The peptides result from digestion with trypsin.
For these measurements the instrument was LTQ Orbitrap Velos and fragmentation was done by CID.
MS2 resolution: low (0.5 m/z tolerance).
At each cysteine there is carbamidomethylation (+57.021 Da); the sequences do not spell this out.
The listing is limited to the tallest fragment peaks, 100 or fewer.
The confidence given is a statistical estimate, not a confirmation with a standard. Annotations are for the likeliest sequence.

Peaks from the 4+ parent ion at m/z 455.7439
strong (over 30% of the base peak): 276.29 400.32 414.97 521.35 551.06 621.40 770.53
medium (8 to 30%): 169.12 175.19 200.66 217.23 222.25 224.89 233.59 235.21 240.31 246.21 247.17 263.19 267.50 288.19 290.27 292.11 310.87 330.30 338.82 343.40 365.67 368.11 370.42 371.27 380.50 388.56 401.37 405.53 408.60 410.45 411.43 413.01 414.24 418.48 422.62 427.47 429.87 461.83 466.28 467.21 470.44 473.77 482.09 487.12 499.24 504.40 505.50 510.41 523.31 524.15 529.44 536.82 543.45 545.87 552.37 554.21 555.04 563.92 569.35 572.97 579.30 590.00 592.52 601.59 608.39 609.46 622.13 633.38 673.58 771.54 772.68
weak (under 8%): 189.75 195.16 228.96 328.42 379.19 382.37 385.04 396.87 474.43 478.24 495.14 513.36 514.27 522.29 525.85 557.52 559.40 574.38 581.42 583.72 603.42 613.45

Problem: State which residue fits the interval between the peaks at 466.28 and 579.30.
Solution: Spacing 113.02 -> leucine or isoleucine (L/I), residue mass 113.08.

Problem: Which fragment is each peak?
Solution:
ion	m/z
y1	175.19
y2	246.21
y4	400.32
y4 isotope	401.37
y12+++	414.97
b8++	461.83
b4	466.28
b4 isotope	467.21
y10++	523.31
y6-NH3 or y16+++	569.35
y11++	572.97
b10++	574.38
b5	579.30
y12++	621.40
y8	770.53
y8 isotope	771.54

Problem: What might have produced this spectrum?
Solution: DGHRIPVFKPSGEGPAR
Confidence in the match: almost certain

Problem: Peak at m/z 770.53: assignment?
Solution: That peak, m/z 770.53, is y8: the last 8 residues (PSGEGPAR), charge 1+.